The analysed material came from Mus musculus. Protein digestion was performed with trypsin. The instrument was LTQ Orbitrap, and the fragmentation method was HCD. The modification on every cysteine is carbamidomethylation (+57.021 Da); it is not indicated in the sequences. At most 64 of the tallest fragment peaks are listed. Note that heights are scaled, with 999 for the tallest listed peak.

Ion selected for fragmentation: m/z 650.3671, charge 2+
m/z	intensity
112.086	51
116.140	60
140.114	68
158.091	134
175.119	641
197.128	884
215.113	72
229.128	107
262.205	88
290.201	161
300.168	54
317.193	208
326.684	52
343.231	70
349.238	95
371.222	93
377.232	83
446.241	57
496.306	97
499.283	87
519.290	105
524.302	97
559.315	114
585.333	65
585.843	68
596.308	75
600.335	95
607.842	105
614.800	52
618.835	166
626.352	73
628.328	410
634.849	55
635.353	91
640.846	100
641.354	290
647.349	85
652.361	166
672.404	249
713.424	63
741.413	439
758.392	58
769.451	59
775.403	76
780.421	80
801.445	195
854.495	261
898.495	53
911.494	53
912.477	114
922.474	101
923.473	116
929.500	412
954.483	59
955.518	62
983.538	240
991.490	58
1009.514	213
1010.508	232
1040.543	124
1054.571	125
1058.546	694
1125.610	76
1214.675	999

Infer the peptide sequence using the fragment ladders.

The uncharged mass of the precursor at m/z 650.3671 (2+) is 1298.720 Da.

From the C-terminus, the y series, with water plus one proton (19.018) as its origin:
y1 175.119: +156.101 = R
y3 317.193: +142.074 = a gap consistent with A + A
y4 446.241: +129.048 = E
y5 559.315: +113.074 = L/I
y6 672.404: +113.089 = L/I
y7 801.445: +129.041 = E
y8 929.500: +128.055 = Q
y9 1058.546: +129.046 = E
y10 1214.675: +156.129 = K(+28.03)
Mass difference, last y ion to MH+: 85.05 = G with the terminal +28.03

b ladder from the N-terminus, baseline proton = 1.007:
b? 371.222: +370.215 = an open gap
b? 499.283: +128.061 = Q
b? 628.328: +129.045 = E
b? 741.413: +113.085 = L/I
b? 854.495: +113.082 = L/I
b? 983.538: +129.043 = E
b? 1054.571: +71.033 = A
b? 1125.610: +71.039 = A
Whole peptide (MH+, less water) minus the last b ion: 156.11 = R

Matched to (+28.03)-GK(+28.03)EQELLEAAR, 1298.719 Da calc. The steps do not tell L from I, so the letters chosen there are not shown by the ladders.

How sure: 90%
Peak labels:
m/z 112.086: imm(R-NH3)
m/z 158.091: y1-NH3
m/z 175.119: y1
m/z 229.128: y2-NH3
m/z 300.168: y3-NH3
m/z 317.193: y3
m/z 343.231: a3
m/z 371.222: b3
m/z 446.241: y4
m/z 499.283: b4
m/z 559.315: y5
m/z 600.335: a5
m/z 607.842: y10++
m/z 628.328: b5
m/z 641.354: precursor-H2O++
m/z 672.404: y6
m/z 741.413: b6
m/z 801.445: y7
m/z 854.495: b7
m/z 911.494: y8-H2O
m/z 912.477: y8-NH3
m/z 929.500: y8
m/z 983.538: b8
m/z 1040.543: y9-H2O
m/z 1054.571: b9
m/z 1058.546: y9
m/z 1125.610: b10
m/z 1214.675: y10